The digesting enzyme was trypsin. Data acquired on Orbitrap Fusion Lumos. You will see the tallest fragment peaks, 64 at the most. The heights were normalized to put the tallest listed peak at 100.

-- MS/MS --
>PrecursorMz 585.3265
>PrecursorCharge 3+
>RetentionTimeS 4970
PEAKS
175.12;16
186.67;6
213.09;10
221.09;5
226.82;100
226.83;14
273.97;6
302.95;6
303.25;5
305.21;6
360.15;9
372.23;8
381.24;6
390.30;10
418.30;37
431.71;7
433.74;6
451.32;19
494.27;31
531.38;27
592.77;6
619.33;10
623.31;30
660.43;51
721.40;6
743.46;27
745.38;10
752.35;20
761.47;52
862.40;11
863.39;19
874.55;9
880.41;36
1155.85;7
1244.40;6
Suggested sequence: [+304.2071]-LLETLQEEGYVR
Posterior probability: 99%
Mods: a TMTpro tag on the N-terminus | Precursor error: -0.3 ppm | Cleavages seen: 9 of 11 | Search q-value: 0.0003 | Neutral mass: 1752.958 Da | Order taken from the database: G9-V11
Fragment assignments:
| m/z | ion |
|---|---|
| 175.12 | y1 |
| 494.27 | y4 |
| 623.31 | y5 |
| 752.35 | y6 |
| 880.41 | y7 |
| 418.30 | b1 |
| 531.38 | b2 |
| 660.43 | b3 |
| 761.47 | b4 |
| 874.55 | b5 |
| 862.40 | y7-H2O |
| 863.39 | y7-NH3 |
| 431.71 | y7-H2O(2+) |
| 743.46 | b4-H2O |
| 390.30 | a1 |
| 221.09 | int GY |
| 305.21 | tag ion |